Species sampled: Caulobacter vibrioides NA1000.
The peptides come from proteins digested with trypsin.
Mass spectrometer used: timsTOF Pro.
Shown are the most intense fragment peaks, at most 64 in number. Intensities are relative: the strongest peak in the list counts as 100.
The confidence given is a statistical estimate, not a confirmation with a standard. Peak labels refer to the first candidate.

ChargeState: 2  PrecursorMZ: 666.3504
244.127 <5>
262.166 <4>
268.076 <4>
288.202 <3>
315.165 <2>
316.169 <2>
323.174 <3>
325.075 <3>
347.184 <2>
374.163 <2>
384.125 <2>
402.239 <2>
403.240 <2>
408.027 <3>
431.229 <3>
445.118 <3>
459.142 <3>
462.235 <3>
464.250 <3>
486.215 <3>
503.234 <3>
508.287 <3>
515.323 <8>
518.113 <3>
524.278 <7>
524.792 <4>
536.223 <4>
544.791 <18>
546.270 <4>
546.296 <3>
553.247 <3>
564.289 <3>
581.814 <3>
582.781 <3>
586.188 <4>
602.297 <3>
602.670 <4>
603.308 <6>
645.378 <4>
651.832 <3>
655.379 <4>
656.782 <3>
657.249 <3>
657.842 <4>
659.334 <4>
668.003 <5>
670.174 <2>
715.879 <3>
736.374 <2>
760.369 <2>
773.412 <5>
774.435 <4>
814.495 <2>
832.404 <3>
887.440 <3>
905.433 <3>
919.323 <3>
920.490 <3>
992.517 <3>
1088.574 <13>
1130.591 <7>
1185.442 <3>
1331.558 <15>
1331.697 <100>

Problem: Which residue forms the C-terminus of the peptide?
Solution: R (arginine).

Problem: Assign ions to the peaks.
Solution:
1331.697: precursor
544.791: y10++
1088.574: y10
515.323: y5
244.127: b2
773.412: y7
657.842: precursor-NH3++
920.490: y8
602.297: y11++
323.174: b3-H2O
288.202: y2
402.239: y4

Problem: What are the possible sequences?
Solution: KDPAFEELGGLR
Probability: 0.99